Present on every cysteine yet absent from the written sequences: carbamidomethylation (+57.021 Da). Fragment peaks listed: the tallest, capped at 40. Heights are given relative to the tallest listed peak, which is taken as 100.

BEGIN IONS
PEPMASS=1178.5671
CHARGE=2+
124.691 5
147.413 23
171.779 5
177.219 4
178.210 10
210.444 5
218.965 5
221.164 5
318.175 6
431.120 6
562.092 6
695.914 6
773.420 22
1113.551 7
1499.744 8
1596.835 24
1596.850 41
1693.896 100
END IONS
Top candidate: GCSEAASPPPATLNMVPSETALR [uncertain]
Observed mass: 2355.120 Da
What each peak is: 773.420 (y7), 1596.835 (y15), 1693.896 (y16)

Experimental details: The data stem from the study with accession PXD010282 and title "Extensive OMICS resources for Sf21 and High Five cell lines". Species listed for the study: Spodoptera frugiperda and Trichoplusia ni. Sample conditions: strain: High Five; material: cells; extract: tryptic peptides, high pH reversed-phase prefractionated; method: MaxQuant Andromeda peak list, HCD FTMS. Proteins were proteolysed with trypsin. Fragments with a clear isotope pattern were recalculated as singly charged ions.